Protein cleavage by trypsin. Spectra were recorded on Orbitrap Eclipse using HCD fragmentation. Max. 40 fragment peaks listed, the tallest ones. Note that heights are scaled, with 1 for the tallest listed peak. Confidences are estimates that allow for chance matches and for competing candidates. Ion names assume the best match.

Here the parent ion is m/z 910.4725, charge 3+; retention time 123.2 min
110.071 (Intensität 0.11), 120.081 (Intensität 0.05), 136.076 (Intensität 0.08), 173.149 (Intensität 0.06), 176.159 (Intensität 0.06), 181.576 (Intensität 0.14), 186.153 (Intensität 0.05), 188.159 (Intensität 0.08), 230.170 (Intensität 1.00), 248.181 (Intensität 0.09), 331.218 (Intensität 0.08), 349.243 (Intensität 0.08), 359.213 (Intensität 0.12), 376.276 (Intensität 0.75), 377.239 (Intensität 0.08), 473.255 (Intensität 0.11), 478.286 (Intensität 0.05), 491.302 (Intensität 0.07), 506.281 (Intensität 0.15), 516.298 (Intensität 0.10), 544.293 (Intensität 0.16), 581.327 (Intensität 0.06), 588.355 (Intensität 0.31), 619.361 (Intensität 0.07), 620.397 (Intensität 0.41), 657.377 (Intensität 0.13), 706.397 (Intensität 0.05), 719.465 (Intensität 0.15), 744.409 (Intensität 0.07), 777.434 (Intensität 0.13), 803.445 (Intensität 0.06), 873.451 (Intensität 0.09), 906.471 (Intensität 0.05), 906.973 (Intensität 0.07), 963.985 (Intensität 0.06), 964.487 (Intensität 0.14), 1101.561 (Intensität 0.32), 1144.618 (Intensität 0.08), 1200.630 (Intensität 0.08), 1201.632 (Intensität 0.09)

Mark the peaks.
- y1 +K(tmt), 376.276
- y2 +D, 491.302
- y3 +P, 588.355
- y5 +SQ, 803.445
- b1 +(tmt)-F, 377.239
- b2 +E, 506.281
- b3 +I, 619.361
- b4 +S, 706.397
- b5 +A, 777.434
- b8(2+) +IRD, 581.327
- b14(2+), 906.471
- b15(2+) +D, 963.985
- b8-NH3, 1144.618
- a1, 349.243
- a2, 478.286
- immonium F, 120.081
- immonium Y, 136.076
- tag ion, 230.170
- b14(2+) M+1, 906.973

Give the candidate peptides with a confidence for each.
(tmt)-FEISAIRDLTTGYDDSQPDK(tmt)
Certainty: very high, 99%
Likely also present: (tmt)-ENALSELDVPFK(tmt), charge 2, m/z 910.51; its peaks: b2 473.255, b3 544.293, y3 620.397, b4 657.377, y4 719.465, b5 744.409, b6 873.451, b8 1101.561, b9 1200.630